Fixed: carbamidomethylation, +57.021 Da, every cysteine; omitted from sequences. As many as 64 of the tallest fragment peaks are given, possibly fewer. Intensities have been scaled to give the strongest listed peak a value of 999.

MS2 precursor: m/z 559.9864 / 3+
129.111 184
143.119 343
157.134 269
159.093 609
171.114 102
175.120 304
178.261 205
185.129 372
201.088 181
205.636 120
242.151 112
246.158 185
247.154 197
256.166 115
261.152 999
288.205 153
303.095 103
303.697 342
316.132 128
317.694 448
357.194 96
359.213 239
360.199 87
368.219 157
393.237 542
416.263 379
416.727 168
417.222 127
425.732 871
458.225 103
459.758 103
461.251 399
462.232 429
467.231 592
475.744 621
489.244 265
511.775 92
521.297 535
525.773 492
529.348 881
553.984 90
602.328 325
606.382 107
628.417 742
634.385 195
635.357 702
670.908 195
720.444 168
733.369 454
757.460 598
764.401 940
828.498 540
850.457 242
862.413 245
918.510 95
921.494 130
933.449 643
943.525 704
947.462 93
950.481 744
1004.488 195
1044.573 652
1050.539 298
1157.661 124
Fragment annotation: 175.120 y1, 201.088 int AE, 242.151 int QL, 261.152 b4++, 288.205 y2, 317.694 b5++, 359.213 b6-H2O++, 368.219 b6++, 393.237 b3, 416.263 y3, 416.727 b7-H2O++, 417.222 b7-NH3++, 425.732 b7++, 458.225 int QLTD, 461.251 b8++, 521.297 b4, 525.773 b9++, 529.348 y4, 553.984 precursor-H2O+++, 606.382 a5, 628.417 y5, 634.385 b5, 757.460 y6, 828.498 y7, 850.457 b7, 921.494 b8, 943.525 y8, 1044.573 y9, 1050.539 b9, 1157.661 y10
Peptide call: RVHQLTDAEVLQIR - 0.99
Modifications: none | Formula: C72H124N24O22 | Monoisotopic mass: 1676.9322 Da | Precursor mass error: +3.1 ppm | Bond coverage: 11 of 13 | From protein: Small ribosomal subunit protein uS13 (rpsM, Q2K9J4) | Protein positions: 44-57 | Organism: Rhizobium etli
Likely co-fragmented peptide: LAAEMLENAR, 2+, precursor 559.29. Ions: 185.129 b2, 246.158 y2, 256.166 b3, 360.199 y3, 489.244 y4, 602.328 y5, 733.369 y6, 862.413 y7, 933.449 y8, 1004.488 y9

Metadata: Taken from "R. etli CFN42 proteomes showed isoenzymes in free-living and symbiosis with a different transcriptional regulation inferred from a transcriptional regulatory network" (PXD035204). Source species: Rhizobium etli CFN 42. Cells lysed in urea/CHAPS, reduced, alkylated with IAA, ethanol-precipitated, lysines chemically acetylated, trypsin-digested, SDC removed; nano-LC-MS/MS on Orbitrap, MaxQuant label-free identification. Protein digestion was performed with trypsin. MS/MS on LTQ, fragmentation by HCD.